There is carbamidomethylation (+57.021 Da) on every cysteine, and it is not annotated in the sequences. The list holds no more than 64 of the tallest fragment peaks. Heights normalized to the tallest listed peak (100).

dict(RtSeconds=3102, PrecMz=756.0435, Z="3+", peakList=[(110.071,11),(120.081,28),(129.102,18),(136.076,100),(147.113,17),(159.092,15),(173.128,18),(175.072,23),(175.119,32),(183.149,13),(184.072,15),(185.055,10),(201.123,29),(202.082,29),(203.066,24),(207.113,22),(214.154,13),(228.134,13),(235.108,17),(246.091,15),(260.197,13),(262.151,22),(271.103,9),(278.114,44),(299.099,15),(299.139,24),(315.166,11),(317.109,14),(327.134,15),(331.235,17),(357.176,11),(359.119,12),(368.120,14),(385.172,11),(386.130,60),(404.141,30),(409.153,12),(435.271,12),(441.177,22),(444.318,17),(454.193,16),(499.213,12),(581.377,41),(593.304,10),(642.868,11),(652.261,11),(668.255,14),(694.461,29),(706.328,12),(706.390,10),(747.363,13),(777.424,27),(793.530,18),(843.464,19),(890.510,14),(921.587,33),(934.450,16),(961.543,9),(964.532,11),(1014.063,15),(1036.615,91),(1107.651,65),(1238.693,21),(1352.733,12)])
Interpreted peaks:
- Imm-Y, 136.076
- y10, 1036.615
- y11, 1107.651
- b4-H2O, 386.130
- internal-YN, 278.114
- y5, 581.377
- y9, 921.587
- b4, 404.141
- internal-SN, 202.082
- internal-SL, 201.123
- y6, 694.461
- internal-YY-CO, 299.139
- b2, 203.066
- a2, 175.072
- internal-YYN, 441.177
- internal-AY-CO, 207.113
- y12, 1238.693
- internal-SL-CO, 173.128
- y1-H2O, 129.102
- y7, 793.530
- internal-AY, 235.108
- y4, 444.318
- y3, 331.235
- y1, 147.113
- internal-SN-H2O, 184.072
- internal-YY, 327.134
- b3-H2O, 299.099
- internal-NM, 246.091
- b3, 317.109
- internal-GAV, 228.134
- y2, 260.197
- y13, 1352.733
- internal-YNM, 409.153
- b5-H2O, 499.213
- internal-IHLA, 435.271
- internal-NSL, 315.166
- Imm-H, 110.071
- b2-H2O, 185.055
Suggested sequence: DSNSLAYYNMAN[+0.9840]GAVIHLALK [99%]
Matched intensity: 72%
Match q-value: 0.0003
Taxon: Homo sapiens
Neutral mass: 2265.109 Da
Order not shown by the fragments: D1-S2, L5-Y8, G13-A14

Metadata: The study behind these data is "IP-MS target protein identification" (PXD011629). Recorded for this sample: material: SDS-PAGE gel band of immunoprecipitate; treatment: immunoprecipitation with monoclonal antibody; extract: antibody pull-down, in-gel digest. Enzyme used for proteolysis: trypsin. For these spectra the fragmentation method was HCD.